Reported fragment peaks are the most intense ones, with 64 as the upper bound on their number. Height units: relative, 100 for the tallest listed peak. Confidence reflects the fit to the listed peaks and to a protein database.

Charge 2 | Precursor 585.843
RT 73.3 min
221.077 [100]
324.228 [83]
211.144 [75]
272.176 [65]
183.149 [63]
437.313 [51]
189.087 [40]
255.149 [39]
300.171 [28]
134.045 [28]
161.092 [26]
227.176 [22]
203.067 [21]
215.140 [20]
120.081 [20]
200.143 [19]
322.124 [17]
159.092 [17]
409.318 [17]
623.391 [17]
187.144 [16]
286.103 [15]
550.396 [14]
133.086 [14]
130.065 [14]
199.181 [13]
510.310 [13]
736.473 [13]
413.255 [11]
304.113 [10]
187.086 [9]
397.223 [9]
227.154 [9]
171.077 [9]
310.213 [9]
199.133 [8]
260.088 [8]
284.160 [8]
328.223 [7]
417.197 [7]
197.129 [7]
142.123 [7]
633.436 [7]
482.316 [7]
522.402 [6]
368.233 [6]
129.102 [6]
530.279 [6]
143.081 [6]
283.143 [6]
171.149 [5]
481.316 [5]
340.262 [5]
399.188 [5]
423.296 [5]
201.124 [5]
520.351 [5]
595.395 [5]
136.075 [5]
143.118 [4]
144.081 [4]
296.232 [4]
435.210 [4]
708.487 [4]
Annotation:
  134.045 y1 +D
  221.077 y2 +S
  322.124 y3 +T
  435.210 y4 +L
  300.171 b2 +WL
  397.223 b3 +P
  510.310 b4 +I
  623.391 b5 +I
  736.473 b6 +L
  203.067 y2-H2O
  304.113 y3-H2O
  417.197 y4-H2O
  530.279 y5-H2O
  272.176 a2
  595.395 a5
  310.213 internal LLT-H2O
  324.228 internal LPI
  328.223 internal LLT
  340.262 internal IIL
  437.313 internal LPII
  550.396 internal PIILL
  159.092 imm(W)
Sequence: WLPIILLTSD
How sure: 99%
Competing matches: none in contention
Modified residues: none
Molecular formula: C57H91N11O15
Calculated mass: 1169.6696 Da
Share of listed intensity explained: 48%
Bonds covered: 8 of 9
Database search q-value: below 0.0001
Protein match: Acyl-coenzyme A diphosphatase NUDT19 (Nudt19, P11930)
Protein positions: 270-279
Observed mass: 1169.671 Da

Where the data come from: Sample organism: Mus musculus. Sample conditions: material: kidney mitochondrial membranes; genotype: wild type; health: healthy; time: age 4-5 weeks. Protein digestion was performed with trypsin. The spectra come from Q Exactive HF, and fragmentation was by HCD.